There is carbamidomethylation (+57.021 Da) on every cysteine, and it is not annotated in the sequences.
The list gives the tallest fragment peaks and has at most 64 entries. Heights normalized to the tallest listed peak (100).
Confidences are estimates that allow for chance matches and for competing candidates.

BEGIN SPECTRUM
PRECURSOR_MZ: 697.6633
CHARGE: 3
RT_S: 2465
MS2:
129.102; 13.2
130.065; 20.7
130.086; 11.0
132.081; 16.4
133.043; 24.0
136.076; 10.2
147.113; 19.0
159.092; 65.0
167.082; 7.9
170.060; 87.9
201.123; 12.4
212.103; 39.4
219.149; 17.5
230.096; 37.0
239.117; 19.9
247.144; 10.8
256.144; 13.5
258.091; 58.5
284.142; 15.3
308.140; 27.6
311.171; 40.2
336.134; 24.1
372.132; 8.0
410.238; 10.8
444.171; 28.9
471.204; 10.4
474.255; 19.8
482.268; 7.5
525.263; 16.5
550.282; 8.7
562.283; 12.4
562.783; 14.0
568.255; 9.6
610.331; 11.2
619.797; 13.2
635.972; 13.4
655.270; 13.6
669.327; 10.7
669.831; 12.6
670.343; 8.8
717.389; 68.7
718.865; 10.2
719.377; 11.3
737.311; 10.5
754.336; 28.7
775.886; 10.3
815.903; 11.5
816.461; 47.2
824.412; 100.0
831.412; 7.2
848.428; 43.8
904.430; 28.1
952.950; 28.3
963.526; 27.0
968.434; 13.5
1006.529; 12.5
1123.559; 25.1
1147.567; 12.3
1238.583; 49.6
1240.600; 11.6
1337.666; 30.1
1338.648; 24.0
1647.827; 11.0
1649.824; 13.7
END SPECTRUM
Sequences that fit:
1. WPCPNVVDCFVSRPTEK 0.99
Calculated mass: 2089.9714 Da | Precursor mass error: -1.6 ppm | Explained intensity: 71% | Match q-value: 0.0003 | Protein: Gap junction alpha-8 protein (GJA8, P48165) | Taxon: Homo sapiens | Neutral mass: 2089.968 Da | Residues whose order the peaks leave open: S12-R13, P14-E16
Peak annotations: y14^2+ (824.412); y6 (717.389); immonium W (159.092); int(PC) (258.091); y10 (1238.583); y7 (816.461); int(PNV) (311.171); int(PN) (212.103); int(PC-CO) (230.096); y11 (1337.666); b3 (444.171); b6 (754.336); y16^2+ (952.950); y15^2+ (904.430); y8 (963.526); y9 (1123.559); immonium C(cam) (133.043); y4 (474.255); y1 (147.113); int(FV-CO) (219.149); b2 (284.142); y9^2+ isotope (562.783); b5 (655.270); b8 (968.434); a2 (256.144); y1-H2O (129.102); y10^2+ (619.797); y11^2+ isotope (669.831); y9^2+ (562.283); y14-NH3^2+ (815.903); y14 (1647.827); y1-NH3 (130.086); int(PNVV) (410.238); int(FV) (247.144); y11^2+ (669.327); b6-NH3 (737.311); int(CPNV) (471.204); y13^2+ (775.886); y12^2+ (718.865); int(PCPNV) (568.255); int(CPN) (372.132); y8^2+ (482.268)

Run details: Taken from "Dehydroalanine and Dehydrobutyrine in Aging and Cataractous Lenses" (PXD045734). Taxonomy: Homo sapiens. The proteins underwent trypsin digestion. Note that the data were acquired on Q Exactive with HCD fragmentation.